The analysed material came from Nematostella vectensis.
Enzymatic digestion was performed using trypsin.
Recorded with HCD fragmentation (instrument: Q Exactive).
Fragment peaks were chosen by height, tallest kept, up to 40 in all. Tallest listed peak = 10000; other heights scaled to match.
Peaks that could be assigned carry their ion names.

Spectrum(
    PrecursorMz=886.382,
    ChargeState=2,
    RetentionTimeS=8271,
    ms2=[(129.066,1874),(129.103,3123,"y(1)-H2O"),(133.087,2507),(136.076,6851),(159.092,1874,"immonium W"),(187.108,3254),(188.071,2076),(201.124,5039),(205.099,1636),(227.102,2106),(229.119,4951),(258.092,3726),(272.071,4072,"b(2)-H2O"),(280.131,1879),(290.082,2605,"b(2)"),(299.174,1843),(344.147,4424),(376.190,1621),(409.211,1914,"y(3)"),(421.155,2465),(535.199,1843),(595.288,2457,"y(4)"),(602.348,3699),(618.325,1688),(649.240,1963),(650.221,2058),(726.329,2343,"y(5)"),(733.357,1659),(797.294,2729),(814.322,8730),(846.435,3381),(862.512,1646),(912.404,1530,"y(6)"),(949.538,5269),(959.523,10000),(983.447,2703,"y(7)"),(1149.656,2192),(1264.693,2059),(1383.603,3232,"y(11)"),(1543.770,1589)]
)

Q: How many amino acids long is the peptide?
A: Peptide length = 14 residues.

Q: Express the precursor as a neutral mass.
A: The neutral mass is 1770.749 Da, from (m/z − 1.00728) × 2.

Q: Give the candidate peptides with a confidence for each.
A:
1. EC(cam)VGDDIAWMWFDK: almost certain

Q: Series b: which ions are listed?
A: b2.

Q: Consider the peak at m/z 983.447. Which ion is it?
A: m/z: 983.447 | Ion: y(7) | Description: the last 7 residues (AWMWFDK), charge 1+

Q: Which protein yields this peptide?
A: phosphoenolpyruvate carboxykinase (GTP) (NEMVEDRAFT_v1g166171, A7S417), residues 302 to 315.